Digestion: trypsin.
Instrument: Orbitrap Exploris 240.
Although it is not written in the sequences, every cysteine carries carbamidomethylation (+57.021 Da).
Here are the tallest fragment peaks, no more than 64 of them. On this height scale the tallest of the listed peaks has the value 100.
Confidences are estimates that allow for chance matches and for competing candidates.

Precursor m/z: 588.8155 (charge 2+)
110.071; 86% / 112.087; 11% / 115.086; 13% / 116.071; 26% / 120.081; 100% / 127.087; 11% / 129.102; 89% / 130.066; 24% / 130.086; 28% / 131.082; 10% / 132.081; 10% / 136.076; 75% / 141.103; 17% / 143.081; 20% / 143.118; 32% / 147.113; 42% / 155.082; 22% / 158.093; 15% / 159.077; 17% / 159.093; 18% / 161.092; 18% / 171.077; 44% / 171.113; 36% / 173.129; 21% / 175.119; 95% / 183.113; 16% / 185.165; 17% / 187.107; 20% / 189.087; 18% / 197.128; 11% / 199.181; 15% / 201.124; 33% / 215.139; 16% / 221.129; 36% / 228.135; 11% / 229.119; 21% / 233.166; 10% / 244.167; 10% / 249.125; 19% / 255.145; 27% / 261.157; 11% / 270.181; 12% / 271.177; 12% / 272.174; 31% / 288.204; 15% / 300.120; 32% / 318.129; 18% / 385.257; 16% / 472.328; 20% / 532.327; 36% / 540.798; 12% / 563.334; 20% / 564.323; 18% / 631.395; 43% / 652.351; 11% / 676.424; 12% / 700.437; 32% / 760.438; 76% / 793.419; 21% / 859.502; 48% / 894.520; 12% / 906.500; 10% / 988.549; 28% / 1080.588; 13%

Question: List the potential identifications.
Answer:
1. STEVEVFLPR (confidence 0.99)

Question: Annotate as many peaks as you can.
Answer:
* 112.087 = imm R-NH3
* 120.081 = imm F
* 158.093 = y1-NH3
* 161.092 = a2
* 171.077 = b2-H2O
* 175.119 = y1
* 189.087 = b2
* 255.145 = y2-NH3
* 272.174 = y2
* 300.120 = b3-H2O
* 318.129 = b3
* 385.257 = y3
* 532.327 = y4
* 631.395 = y5
* 760.438 = y6
* 859.502 = y7
* 988.549 = y8